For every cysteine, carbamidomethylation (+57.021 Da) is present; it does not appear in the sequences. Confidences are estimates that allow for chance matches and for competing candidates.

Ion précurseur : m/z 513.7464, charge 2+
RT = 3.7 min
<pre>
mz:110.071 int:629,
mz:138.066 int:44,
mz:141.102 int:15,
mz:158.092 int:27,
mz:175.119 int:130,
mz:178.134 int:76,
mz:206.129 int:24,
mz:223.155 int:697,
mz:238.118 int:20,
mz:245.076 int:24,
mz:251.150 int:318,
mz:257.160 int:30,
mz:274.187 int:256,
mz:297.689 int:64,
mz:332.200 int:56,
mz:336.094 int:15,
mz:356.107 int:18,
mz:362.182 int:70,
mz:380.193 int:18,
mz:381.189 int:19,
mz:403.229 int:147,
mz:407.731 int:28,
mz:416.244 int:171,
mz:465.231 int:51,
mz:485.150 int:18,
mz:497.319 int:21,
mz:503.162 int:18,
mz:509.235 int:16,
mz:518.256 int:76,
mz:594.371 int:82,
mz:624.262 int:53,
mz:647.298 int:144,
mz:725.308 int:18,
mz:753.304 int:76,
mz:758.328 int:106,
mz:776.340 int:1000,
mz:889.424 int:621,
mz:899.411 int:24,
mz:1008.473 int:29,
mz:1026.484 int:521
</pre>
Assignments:
110.071	Imm-H
158.092	y(1)-NH3
175.119	y(1)
223.155	a(2)
245.076	int. ED
251.150	b(2)
257.160	y(2)-NH3
274.187	y(2)
362.182	b(3)-H2O
380.193	b(3)
403.229	y(3)
503.162	int. EEDE
509.235	b(4)
518.256	y(4)
624.262	b(5)
647.298	y(5)
725.308	a(6)
753.304	b(6)
758.328	y(6)-H2O
776.340	y(6)
889.424	y(7)
1026.484	p
Putative IDs:
- HIEEDEVR, probability 99%
Elemental formula: C42H67N13O17
Theoretical neutral mass: 1025.4778 Da
Error: +0.4 ppm
Intensity explained: 87%
Backbone bonds with an ion: 7 of 7
Measured neutral mass: 1025.478 Da
Residues whose order the peaks leave open: none

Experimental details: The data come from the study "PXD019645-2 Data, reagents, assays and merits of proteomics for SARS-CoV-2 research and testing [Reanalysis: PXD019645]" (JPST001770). Enzymatic digestion was performed using trypsin. The experiment used Orbitrap Fusion Lumos as its mass spectrometer.